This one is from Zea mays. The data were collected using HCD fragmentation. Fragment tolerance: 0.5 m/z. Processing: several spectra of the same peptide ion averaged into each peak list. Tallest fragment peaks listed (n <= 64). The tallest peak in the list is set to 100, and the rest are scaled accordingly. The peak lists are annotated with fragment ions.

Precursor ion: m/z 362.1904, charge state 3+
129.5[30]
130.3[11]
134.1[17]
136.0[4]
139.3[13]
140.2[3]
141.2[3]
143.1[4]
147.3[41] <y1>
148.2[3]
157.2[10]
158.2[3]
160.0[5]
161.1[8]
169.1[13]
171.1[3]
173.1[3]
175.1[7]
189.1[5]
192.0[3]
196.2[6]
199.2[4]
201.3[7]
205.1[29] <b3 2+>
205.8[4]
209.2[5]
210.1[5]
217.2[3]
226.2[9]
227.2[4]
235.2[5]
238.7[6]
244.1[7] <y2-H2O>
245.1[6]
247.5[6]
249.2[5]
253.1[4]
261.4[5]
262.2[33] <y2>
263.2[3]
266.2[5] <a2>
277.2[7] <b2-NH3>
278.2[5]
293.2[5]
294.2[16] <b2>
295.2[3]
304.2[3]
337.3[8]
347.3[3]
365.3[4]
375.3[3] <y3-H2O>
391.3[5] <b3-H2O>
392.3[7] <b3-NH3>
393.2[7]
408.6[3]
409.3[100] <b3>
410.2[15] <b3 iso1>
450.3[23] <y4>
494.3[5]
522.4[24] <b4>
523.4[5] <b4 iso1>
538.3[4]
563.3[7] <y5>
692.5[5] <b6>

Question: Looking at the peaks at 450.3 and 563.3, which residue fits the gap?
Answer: With a residue mass of 113.1, leucine or isoleucine (L/I) matches the gap of 113.0.

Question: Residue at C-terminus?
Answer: K, that is, lysine.

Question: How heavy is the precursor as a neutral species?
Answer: The calculation (m/z − 1.00728) × 3 returns 1083.549 Da.

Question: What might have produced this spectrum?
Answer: RHDLLGMDK
Confidence: confident

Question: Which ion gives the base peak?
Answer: The ion b3 accounts for m/z 409.3: the first 3 residues (RHD), charge 1+.